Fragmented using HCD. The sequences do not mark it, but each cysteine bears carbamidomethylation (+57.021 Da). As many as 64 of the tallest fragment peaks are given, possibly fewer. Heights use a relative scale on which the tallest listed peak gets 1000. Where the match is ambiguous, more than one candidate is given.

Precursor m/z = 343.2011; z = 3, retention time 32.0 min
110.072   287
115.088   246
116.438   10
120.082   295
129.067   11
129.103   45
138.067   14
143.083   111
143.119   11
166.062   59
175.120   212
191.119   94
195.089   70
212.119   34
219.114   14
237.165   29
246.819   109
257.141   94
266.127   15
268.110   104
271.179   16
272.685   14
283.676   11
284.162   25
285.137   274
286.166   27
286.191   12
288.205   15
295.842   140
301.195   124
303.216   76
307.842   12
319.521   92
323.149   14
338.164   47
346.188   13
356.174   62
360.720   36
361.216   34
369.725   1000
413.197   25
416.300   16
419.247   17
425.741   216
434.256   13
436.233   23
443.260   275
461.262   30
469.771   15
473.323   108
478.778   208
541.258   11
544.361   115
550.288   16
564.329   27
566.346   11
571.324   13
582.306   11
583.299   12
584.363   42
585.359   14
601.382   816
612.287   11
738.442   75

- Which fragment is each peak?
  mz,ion
369.725,y7++
601.382,y6+
120.082,immonium F
110.072,immonium H
443.260,y8++
285.137,internal FH
115.088,a2+
175.120,y1+
478.778,y9++
295.842,y8+++
301.195,y6++
544.361,y5+
143.083,b2+
246.819,y7+++
473.323,y4+
257.141,internal FH-CO
191.119,internal AF-CO
319.521,y9+++
303.216,y2+
738.442,y7+
195.089,internal HG
356.174,internal AFH
237.165,y4++
413.197,internal AFHG
416.300,y3+
266.127,internal HGA
219.114,internal AF
272.685,y5++
323.149,internal HGAG
286.191,y2-NH3+
129.067,internal GA

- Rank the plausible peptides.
  AAFHGAGLKR
Posterior probability: 0.99